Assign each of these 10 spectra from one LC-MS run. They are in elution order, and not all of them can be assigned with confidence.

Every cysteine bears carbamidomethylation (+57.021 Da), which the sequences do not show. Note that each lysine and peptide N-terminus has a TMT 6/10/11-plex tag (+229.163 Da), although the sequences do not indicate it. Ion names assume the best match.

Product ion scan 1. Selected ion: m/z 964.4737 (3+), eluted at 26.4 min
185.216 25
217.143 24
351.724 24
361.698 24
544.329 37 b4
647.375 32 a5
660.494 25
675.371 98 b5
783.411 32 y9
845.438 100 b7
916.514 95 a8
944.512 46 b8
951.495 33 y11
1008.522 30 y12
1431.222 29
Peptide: GLSGMP[Oxidation]GVP[Oxidation]GPP[Oxidation]GTSGEQGPAGATGPAGPR (prob. 35%)

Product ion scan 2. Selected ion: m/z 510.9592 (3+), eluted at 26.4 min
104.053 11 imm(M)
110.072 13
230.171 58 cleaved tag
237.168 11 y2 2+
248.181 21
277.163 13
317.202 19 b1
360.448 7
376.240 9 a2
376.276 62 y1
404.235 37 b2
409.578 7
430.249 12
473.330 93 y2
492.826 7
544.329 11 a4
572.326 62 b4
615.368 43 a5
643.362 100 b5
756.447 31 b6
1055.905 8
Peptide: SSPAAIMGNPK (prob. 99%)
Theoretical neutral mass: 1529.8641 Da

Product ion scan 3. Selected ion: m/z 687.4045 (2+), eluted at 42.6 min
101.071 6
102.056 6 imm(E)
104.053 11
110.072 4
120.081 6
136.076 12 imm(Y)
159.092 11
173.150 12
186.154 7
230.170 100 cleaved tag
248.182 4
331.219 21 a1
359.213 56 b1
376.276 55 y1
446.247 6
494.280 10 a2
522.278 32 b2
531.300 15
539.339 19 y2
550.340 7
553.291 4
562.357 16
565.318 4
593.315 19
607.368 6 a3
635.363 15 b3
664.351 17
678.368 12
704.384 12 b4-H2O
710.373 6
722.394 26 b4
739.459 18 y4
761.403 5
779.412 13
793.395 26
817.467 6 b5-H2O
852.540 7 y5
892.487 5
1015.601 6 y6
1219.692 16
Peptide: EYISIYK (prob. 99%)
Theoretical neutral mass: 1372.8008 Da

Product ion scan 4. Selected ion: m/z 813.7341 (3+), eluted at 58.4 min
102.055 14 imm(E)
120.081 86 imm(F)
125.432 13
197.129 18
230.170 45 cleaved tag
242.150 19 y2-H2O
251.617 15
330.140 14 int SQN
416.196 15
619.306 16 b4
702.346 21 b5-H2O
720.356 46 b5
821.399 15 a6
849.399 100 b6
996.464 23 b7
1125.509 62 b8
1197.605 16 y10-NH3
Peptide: ACTGTEFEVSQNLRPMQQI selected as M+1 (prob. 90%)
Theoretical neutral mass: 2437.1933 Da

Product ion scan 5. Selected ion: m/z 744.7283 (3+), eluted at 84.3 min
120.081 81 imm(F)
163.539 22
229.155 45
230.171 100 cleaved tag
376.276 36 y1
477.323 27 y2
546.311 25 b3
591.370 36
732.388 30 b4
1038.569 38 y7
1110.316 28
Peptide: TQSWVNTFPFETSTK selected as M+1 (prob. 90%)
Theoretical neutral mass: 2230.1676 Da

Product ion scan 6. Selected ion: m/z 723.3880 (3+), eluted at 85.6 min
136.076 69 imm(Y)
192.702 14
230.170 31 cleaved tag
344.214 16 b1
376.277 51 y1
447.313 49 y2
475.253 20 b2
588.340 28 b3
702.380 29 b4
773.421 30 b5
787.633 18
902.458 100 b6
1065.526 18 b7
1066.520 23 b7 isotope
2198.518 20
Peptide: NMINAEYVSLDELAK (prob. 99%)
Theoretical neutral mass: 2167.1601 Da

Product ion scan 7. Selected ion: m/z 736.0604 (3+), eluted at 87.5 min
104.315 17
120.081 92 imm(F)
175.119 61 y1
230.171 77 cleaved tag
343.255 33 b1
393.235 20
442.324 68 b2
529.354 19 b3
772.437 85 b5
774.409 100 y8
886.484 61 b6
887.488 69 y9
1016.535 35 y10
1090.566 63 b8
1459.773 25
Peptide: LVSQDNFGVELGAVEAATR selected as M+1 (prob. 99%)
Theoretical neutral mass: 2204.1640 Da

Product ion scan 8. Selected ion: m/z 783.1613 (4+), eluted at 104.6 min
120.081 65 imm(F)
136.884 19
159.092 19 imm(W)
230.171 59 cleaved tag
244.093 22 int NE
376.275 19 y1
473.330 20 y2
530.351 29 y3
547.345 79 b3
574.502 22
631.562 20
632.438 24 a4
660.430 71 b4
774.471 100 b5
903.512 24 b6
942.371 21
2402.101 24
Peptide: LGFLNEQQFEEWVRPHDMLGPK selected as M+1 (prob. 90%)
Theoretical neutral mass: 3127.6319 Da

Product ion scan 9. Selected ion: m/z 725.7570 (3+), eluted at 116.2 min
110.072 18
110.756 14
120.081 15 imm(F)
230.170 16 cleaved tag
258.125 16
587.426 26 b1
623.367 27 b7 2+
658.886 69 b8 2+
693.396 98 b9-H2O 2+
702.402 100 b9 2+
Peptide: KPPTFTDASIIATELL (prob. 85%)
Theoretical neutral mass: 2174.2604 Da

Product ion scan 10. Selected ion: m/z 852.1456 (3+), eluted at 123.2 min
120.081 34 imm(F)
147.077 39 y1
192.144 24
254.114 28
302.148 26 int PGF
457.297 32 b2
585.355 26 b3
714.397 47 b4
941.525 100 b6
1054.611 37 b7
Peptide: NLQEINLPSSLIDLPGFTILQ (prob. 90%)
Theoretical neutral mass: 2553.4257 Da

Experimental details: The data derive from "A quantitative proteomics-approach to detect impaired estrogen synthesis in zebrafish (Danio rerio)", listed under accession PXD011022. The sample comes from Danio rerio. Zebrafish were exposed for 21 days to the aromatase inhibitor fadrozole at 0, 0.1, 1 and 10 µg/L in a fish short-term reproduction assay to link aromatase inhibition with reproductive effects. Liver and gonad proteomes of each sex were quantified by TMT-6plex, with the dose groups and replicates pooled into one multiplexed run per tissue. Experimental condition: material: liver; time: 21 days exposure. Digest: trypsin. Instrument = Q Exactive.